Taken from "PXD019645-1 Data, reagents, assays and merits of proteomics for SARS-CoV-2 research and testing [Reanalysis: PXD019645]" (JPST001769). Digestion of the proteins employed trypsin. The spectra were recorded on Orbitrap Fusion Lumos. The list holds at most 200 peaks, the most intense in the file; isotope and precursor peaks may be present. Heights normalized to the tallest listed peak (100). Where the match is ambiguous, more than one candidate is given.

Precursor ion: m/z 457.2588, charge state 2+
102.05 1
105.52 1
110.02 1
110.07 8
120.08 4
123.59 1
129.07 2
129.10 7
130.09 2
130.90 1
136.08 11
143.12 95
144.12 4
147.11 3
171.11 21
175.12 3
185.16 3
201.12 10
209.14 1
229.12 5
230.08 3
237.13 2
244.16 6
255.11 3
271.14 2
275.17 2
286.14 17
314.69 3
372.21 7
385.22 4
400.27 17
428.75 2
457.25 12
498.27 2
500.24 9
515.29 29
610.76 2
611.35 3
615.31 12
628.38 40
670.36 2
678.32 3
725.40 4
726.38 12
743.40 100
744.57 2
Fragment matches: y1 at 147.11; y2 at 244.16; y3 at 400.27; y4 at 515.29; y5 at 628.38; y5++ at 314.69; y6 at 743.40; y6++ at 372.21; y7++ at 428.75; b2 at 171.11; b3 at 286.14; b6 at 670.36; y1-H2O at 129.10; y1-NH3 at 130.09; y4-NH3 at 498.27; y5-NH3 at 611.35; y6-H2O at 725.40; y6-NH3 at 726.38; a2 at 143.12; internal-LD-CO at 201.12; internal-LD at 229.12; internal-LDR at 385.22; a2 M+1 at 144.12
Candidates, best first:
* GLDLDRPK	99%
Chemical formula: C39H68N12O13
Calculated monoisotopic mass: 912.5029 Da
Matched intensity: 82%
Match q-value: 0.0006
Observed mass: 912.503 Da
Residues the ladder does not order: none